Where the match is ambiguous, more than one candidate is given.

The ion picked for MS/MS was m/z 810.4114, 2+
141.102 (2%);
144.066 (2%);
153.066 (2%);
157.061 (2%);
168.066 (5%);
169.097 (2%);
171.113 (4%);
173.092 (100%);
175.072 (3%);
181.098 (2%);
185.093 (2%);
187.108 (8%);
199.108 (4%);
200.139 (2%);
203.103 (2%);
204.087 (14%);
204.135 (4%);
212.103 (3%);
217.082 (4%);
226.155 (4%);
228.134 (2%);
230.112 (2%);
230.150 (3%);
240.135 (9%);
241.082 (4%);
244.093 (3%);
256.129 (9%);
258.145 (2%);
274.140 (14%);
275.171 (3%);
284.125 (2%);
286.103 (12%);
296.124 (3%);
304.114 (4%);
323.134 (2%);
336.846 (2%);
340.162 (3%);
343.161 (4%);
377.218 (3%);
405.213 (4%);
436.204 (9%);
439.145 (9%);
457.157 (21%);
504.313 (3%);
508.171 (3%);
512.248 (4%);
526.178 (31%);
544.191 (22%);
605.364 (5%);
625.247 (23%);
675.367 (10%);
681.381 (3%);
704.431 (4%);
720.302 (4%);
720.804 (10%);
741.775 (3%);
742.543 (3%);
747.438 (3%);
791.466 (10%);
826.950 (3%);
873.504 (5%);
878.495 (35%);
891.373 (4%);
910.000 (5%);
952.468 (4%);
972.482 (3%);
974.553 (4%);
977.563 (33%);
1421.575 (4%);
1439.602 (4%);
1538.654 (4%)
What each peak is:
878.495  y9
977.563  y10
526.178  b5-H2O
625.247  b6-H2O
544.191  b5
457.157  b4
274.140  VSS internal
286.103  TDS-H2O internal
791.466  y8
256.129  VSS-H2O internal
439.145  b4-H2O
187.108  y2-NH3
605.364  y6
204.135  y2
241.082  b2
704.431  y7
304.114  TDS internal
504.313  y5
275.171  y3
258.145  y3-NH3
Rank 1: (-17.03)-QETDSVVSSVTTKAKG
Probability: 0.99
Runners-up: n/a
Chemical formula: C67H114N18O28; Theoretical neutral mass: 1618.8050 Da; Precursor error: +2.0 ppm; Bonds covered: 11 of 15; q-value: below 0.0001; Order not fixed by the main ion series: Q1-E2, T3-D4, T12-K13, K15-G16

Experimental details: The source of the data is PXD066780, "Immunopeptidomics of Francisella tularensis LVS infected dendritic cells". Digestion protocol: none (no protease). The instrument used was Q Exactive.